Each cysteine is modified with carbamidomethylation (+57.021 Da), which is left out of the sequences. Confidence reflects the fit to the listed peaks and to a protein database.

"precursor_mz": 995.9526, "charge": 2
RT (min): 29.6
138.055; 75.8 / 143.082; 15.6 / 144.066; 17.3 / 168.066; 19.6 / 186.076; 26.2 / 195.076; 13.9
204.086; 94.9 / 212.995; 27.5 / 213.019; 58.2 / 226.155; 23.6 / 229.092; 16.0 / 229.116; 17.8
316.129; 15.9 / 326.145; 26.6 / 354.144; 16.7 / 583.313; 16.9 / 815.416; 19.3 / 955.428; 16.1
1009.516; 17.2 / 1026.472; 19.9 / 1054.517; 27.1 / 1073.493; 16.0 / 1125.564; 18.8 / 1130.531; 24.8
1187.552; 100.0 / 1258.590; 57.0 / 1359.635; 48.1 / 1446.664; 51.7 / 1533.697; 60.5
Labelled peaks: b2 143.08; PK internal 226.16; GGN internal 229.09; VE internal 229.12; b5-NH3 354.14; y7 815.42; y12 1130.53; y13 1187.55; y14 1258.59; y15 1359.64; y16 1446.66; y17 1533.70
Best match: AAGGNSSSTAGGGSGGPKVEEVD
Chance of being right: 0.90
Elemental formula: C78H127N25O36
Calculated mass: 1989.8876 Da
Intensity explained: 47%
Backbone bonds with an ion: 8 of 22
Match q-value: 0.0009
Protein: Heat shock protein 70 (DPMN_108424, A0A9D4K8H8)
Protein's organism: Dreissena polymorpha
Stretches of unproven order: G3-S6, G12-G16, P17-D23

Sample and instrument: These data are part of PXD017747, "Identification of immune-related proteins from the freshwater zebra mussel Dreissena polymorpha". Sample from Dreissena polymorpha. Protease: trypsin. The spectra were recorded on Q Exactive HF.